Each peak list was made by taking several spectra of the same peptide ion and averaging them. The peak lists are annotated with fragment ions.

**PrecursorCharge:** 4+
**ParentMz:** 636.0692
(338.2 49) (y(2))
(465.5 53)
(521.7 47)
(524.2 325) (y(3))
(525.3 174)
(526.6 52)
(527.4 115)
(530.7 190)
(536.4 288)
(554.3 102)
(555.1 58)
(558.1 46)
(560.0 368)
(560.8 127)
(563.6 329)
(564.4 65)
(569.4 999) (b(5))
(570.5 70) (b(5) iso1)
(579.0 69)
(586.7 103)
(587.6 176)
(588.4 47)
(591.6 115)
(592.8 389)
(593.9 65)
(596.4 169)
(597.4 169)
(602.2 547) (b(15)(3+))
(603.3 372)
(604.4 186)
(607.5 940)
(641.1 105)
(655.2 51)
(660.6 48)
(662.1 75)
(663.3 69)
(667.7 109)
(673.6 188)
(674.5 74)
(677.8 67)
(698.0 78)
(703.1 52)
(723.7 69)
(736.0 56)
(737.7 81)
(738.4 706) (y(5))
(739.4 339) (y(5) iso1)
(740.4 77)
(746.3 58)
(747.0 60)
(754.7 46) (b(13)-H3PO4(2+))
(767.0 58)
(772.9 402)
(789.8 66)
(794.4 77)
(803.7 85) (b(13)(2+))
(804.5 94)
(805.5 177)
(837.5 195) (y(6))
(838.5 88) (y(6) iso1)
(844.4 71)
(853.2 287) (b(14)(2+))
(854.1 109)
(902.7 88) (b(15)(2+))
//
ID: KFGHVTNHNFT(ph)KNVVTLWYR
Confidence: low, 55%
Other candidates: KFGHVT(ph)NHNFTKNVVTLWYR - low, 40%

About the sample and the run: This one is from Plasmodium falciparum. Dissociation method: CID. Fragment masses are of low resolution, good to about 0.5 m/z.